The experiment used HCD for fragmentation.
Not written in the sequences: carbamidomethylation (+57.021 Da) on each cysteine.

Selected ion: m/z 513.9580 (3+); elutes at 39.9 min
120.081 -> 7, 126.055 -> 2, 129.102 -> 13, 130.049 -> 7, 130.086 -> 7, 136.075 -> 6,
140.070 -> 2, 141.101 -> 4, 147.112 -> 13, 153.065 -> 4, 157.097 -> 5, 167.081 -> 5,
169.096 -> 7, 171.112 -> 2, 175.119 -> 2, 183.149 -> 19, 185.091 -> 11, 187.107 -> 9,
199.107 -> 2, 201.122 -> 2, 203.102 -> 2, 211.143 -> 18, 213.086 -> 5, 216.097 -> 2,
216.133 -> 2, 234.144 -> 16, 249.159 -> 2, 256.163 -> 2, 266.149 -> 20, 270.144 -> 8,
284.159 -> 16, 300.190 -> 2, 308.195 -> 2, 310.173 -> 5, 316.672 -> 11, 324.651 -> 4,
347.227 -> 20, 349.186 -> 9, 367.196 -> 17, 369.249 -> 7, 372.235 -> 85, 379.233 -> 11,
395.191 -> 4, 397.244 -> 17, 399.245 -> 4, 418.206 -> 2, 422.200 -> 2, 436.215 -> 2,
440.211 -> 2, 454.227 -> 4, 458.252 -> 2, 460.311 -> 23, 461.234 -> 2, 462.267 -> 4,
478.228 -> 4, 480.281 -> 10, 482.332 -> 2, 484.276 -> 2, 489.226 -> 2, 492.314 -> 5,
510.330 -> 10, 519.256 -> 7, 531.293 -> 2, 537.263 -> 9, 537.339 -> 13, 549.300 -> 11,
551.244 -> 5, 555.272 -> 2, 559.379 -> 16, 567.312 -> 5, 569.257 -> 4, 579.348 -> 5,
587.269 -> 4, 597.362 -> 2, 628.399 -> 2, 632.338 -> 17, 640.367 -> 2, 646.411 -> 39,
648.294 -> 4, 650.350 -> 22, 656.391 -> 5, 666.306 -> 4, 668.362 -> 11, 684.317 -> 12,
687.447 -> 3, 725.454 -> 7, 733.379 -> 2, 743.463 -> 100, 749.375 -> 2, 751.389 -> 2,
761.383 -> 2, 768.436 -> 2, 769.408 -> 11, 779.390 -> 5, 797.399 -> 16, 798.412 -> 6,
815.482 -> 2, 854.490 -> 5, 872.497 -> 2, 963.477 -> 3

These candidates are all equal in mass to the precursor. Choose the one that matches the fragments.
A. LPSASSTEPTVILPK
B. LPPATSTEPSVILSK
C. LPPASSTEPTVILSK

The answer is B. The b and y ions that match come to 2 for A, 15 for B and 8 for C.

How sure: 98%
Peak annotations: 129.102 (y(1)-18), 130.086 (y(1)-17), 141.101 (int. PA-28), 147.112 (y(1)), 157.097 (int. PS-28), 167.081 (int. PS-18), 169.096 (int. PA), 183.149 (a(2)), 185.091 (int. PS), 187.107 (int. SV), 201.122 (int. LS), 211.143 (b(2)), 216.133 (y(2)-18), 234.144 (y(2)), 266.149 (int. PPA), 270.144 (int. PAT), 284.159 (int. PSV), 300.190 (int. SVI), 308.195 (b(3)), 347.227 (y(3)), 367.196 (int. PPAT), 372.235 (y(7)^2+), 379.233 (b(4)), 397.244 (int. PSVI), 454.227 (int. PPATS), 460.311 (y(4)), 462.267 (b(5)-18), 480.281 (b(5)), 510.330 (int. PSVIL), 549.300 (b(6)-18), 555.272 (int. PPATST), 559.379 (y(5)), 567.312 (b(6)), 587.269 (int. PATSTE), 597.362 (int. PSVILS), 628.399 (y(6)-18), 640.367 (a(7)), 646.411 (y(6)), 650.350 (b(7)-18), 668.362 (b(7)), 725.454 (y(7)-18), 743.463 (y(7)), 769.408 (a(8)), 779.390 (b(8)-18), 797.399 (b(8)), 854.490 (y(8)-18), 963.477 (b(10)-18)